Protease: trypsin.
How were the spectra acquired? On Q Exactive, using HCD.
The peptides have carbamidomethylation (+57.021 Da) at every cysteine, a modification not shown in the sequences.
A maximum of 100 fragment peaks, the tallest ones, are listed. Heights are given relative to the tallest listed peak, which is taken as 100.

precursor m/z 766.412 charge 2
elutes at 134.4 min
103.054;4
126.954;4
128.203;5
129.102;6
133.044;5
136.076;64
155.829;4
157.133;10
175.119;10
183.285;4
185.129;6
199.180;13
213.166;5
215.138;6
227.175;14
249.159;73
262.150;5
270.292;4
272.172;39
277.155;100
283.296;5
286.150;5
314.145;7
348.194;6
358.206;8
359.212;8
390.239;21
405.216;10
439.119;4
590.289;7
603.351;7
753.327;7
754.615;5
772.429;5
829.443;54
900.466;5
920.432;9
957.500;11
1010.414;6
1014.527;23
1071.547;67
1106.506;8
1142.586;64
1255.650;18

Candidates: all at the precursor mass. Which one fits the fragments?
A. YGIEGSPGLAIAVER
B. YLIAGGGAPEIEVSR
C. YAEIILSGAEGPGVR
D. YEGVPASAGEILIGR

Which one? B, YLIAGGGAPEIEVSR.

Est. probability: 99%
Fragment matches:
136.076  immonium Y
157.133  internal-IA-28
175.119  y(1)
185.129  internal-IA
199.180  internal-LI-28
227.175  internal-LI
249.159  a(2)
262.150  y(2)
277.155  b(2)
390.239  b(3)
603.351  y(5)
829.443  y(7)
900.466  y(8)
957.500  y(9)
1014.527  y(10)
1071.547  y(11)
1142.586  y(12)
1255.650  y(13)